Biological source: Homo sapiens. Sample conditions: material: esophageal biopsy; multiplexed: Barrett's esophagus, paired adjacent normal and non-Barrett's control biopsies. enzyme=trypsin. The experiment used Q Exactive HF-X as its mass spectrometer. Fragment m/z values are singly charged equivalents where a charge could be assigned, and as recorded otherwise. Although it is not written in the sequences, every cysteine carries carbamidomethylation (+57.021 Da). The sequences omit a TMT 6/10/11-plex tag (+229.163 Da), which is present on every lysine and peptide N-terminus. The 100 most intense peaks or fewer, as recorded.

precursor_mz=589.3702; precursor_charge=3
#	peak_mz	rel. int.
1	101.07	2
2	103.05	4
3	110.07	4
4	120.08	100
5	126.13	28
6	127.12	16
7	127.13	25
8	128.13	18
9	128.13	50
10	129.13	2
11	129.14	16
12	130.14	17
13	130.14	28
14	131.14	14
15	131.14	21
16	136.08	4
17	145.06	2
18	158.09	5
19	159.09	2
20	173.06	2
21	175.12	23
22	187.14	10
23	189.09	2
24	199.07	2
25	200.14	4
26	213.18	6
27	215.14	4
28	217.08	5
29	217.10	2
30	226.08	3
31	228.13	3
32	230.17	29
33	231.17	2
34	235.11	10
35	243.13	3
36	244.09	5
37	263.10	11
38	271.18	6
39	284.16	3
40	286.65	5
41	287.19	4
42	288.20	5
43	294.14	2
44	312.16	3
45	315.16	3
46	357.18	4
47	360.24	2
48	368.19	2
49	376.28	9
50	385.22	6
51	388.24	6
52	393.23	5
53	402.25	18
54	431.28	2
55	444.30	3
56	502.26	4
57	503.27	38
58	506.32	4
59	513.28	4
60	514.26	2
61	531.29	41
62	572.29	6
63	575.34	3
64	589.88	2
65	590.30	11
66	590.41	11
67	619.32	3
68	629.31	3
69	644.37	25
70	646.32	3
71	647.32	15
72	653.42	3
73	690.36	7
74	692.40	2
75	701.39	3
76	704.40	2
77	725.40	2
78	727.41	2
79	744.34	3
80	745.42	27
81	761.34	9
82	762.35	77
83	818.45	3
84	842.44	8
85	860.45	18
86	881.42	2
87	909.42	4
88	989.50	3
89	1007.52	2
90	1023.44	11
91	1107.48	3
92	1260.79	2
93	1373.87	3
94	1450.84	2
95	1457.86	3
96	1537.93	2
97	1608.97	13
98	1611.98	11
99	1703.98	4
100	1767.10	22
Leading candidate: YLWNNIKK
Confidence in the match: good, 90%
Lower-ranked matches: -
Molecular formula: C76[13C]12H139N16[15N]3O18
Monoisotopic mass: 1765.0859 Da
Error: +1.6 ppm
Intensity explained: 30%
Backbone bonds with an ion: 4 of 7
Taxon: Homo sapiens
Measured neutral mass: 1765.089 Da
Residues whose order the peaks leave open: N4-K7
Annotated peaks: 376.28: y1, 1260.79: y6, 1373.87: y7, 393.23: b1, 506.32: b2, 692.40: b3, 136.08: Y immonium, 159.09: W immonium, 230.17: intact tag, 126.13: reporter ion, 127.12: reporter ion, 127.13: reporter ion, 128.13: reporter ion, 128.13: reporter ion, 129.13: reporter ion, 129.14: reporter ion, 130.14: reporter ion, 130.14: reporter ion, 131.14: reporter ion, 131.14: reporter ion, 231.17: intact tag isotope